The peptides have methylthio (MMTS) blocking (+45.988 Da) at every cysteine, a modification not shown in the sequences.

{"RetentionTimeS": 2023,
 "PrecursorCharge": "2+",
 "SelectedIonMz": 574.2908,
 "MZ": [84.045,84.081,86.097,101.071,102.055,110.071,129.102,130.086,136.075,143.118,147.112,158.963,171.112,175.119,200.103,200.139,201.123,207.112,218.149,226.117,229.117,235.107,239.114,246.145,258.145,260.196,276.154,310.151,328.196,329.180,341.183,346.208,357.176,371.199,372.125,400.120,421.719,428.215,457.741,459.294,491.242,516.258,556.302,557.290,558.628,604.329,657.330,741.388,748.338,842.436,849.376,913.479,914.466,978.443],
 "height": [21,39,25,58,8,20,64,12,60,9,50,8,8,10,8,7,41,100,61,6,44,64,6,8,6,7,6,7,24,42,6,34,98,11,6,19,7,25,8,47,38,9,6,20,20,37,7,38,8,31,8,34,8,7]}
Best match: AYATHISQEK, probability 99%
Formula: C50H78N14O17 | Theoretical neutral mass: 1146.5669 Da | Share of listed intensity explained: 61% | Bond coverage: 7 of 9 | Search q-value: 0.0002 | Protein: ATP-dependent RNA helicase DBP7 (DBP7, P36120) | Order not fixed by the main ion series: A1-Y2, S7-Q8
Matched peaks: 84.045 immonium E-H2O; 84.081 immonium K-NH3; 86.097 immonium L/I; 101.071 immonium Q; 102.055 immonium E; 110.071 immonium H; 129.102 y1-H2O; 130.086 y1-NH3; 136.075 immonium Y; 147.112 y1; 201.123 internal IS; 207.112 a2; 235.107 b2; 239.114 internal TH; 258.145 y2-H2O; 276.154 y2; 310.151 internal ATH; 329.180 internal ISQ; 371.199 y6++; 421.719 y7++; 491.242 y4; 604.329 y5; 657.330 b6; 741.388 y6; 842.436 y7; 913.479 y8

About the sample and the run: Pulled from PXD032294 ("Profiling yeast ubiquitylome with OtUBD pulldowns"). The analysed material came from Saccharomyces cerevisiae. Conditions of this sample: material: whole cell lysate, affinity pulldown eluate; medium: YPD; time: mid-exponential phase. Proteolysis: trypsin. The instrument was Q Exactive.